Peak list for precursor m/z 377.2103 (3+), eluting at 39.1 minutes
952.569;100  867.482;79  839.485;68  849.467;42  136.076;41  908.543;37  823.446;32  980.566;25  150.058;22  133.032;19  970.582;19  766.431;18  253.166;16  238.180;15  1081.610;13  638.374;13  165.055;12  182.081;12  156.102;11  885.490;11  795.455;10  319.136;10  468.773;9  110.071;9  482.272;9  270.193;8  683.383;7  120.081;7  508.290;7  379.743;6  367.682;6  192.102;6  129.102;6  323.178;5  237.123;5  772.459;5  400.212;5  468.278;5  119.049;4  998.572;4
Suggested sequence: IRPDRQTLM 99%
Modified residues: none; Intensity explained: 54%; Bond coverage: 6 of 8; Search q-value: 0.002; Neutral mass: 1128.609 Da; Order not shown by the fragments: I1-R2, P3-D4
Annotation: 150.058 = y1+, 270.193 = b2+, 482.272 = b4+, 638.374 = b5+, 766.431 = b6+, 867.482 = b7+, 980.566 = b8+, 253.166 = b2-NH3+, 849.467 = b7-H2O+, 839.485 = a7+, 952.569 = a8+

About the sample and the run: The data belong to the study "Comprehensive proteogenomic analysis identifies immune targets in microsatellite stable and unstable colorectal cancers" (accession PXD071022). Species sampled: Homo sapiens. The sample: material: primary tumor tissue (colon); clinical group: colorectal adenocarcinoma; extract: HLA class I peptides (W6/32 immunoprecipitation). Peptides analyzed as is, no protease digest. The instrument in this experiment was Orbitrap Ascend.